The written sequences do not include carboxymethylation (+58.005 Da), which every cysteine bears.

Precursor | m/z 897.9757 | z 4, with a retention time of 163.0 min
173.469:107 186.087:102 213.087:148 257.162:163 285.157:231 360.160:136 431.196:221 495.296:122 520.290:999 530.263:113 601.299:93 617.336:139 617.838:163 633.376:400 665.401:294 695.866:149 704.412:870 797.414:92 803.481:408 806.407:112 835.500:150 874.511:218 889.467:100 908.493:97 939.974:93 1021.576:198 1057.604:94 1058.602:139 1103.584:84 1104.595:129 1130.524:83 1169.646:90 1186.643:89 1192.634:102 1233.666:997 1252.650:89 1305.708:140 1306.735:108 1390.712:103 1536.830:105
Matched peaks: {"y(4)": 520.290, "y(11)": 1233.666, "y(6)": 704.412, "y(7)": 803.481, "y(5)": 633.376, "b(8)": 665.401, "b(4)": 285.157, "internal-PDFA": 431.196, "y(8)": 874.511, "y(9)": 1021.576, "y(11)++ iso1": 617.838, "a(4)": 257.162, "b(10)": 835.500, "internal-PD": 213.087, "b(15)": 1305.708, "y(11)++": 617.336, "b(6)": 495.296, "internal-PDFAV": 530.263, "b(3)": 186.087, "b(14)": 1192.634, "internal-PDFAVA": 601.299}
Best match: GGAVPIGIGIGNADITEMQTISFIPDFAVAIPTFR
Certainty: fairly high
Modified residues: none
Chemical formula: C164H258N40O48S
Mass error: +1.1 ppm
Intensity explained: 76%
Bond coverage: 14 of 34
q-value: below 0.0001
Measured neutral mass: 3587.874 Da

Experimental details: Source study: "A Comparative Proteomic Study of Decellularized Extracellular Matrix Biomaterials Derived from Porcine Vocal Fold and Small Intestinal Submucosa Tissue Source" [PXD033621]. The sample was prepared from Sus scrofa. Sample details: material: vocal fold; treatment: decellularized. The proteins underwent trypsin digestion. Which instrument? Orbitrap Fusion.